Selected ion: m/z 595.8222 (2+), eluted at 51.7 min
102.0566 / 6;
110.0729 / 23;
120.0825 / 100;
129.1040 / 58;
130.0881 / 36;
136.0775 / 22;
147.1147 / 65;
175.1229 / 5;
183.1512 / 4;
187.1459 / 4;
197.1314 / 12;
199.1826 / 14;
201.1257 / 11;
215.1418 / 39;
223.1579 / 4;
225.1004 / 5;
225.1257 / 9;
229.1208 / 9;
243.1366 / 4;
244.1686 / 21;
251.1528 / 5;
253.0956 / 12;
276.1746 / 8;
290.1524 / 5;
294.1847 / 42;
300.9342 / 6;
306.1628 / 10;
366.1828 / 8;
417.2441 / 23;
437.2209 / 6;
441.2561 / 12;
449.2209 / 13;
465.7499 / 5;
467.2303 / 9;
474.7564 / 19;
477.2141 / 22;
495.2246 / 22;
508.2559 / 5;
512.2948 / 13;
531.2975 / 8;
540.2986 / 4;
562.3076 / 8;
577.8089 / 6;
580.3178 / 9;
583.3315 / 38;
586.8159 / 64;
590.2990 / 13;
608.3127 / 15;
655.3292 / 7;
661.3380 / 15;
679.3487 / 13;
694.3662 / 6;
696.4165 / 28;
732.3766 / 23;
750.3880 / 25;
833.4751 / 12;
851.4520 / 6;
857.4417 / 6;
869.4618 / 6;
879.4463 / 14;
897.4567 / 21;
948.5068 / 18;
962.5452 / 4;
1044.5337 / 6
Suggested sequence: ELDHIAAFFK
Probability: 99%
PTMs: none | Chemical formula: C57H83N13O15 | Theoretical neutral mass: 1189.6132 Da | Backbone bonds with an ion: 9 of 9 | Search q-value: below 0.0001 | Protein: Xylose isomerase (xylA, A0AB35FZT3) | Location: 207-216 | Organism: Leuconostoc gelidum | Precursor neutral mass: 1189.630 Da
Peak identities: a1 at 102.0566; Imm-H at 110.0729; Imm-F at 120.0825; y1-H2O at 129.1040; y1-NH3 at 130.0881; y1 at 147.1147; LD-CO internal at 201.1257; a2 at 215.1418; HI-CO internal at 223.1579; DH-CO internal at 225.1004; b2-H2O at 225.1257; LD internal at 229.1208; b2 at 243.1366; HI internal at 251.1528; DH internal at 253.0956; y2-H2O at 276.1746; AAF internal at 290.1524; y2 at 294.1847; LDH internal at 366.1828; y7^2 at 417.2441; DHIA internal at 437.2209; y3 at 441.2561; y8-H2O^2 at 465.7499; a4 at 467.2303; y8^2 at 474.7564; b4-H2O at 477.2141; b4 at 495.2246; y4 at 512.2948; y9^2 at 531.2975; a5 at 580.3178; y5 at 583.3315; precursor-H2O^2 at 586.8159; b5-H2O at 590.2990; b5 at 608.3127; b6-H2O at 661.3380; b6 at 679.3487; y6 at 696.4165; b7-H2O at 732.3766; b7 at 750.3880; y7 at 833.4751; a8 at 869.4618; b8-H2O at 879.4463; b8 at 897.4567; y8 at 948.5068; b9 at 1044.5337

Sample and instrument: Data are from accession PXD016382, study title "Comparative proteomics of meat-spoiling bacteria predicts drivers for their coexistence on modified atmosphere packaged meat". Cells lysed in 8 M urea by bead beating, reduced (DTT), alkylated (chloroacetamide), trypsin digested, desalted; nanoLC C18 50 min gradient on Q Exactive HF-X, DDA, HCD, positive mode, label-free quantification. Experimental condition: material: bacterial cells; medium: meat simulation medium; time: exponential growth phase. Proteins were subjected to digestion with trypsin. How were the spectra acquired? On Q Exactive HF-X, using HCD.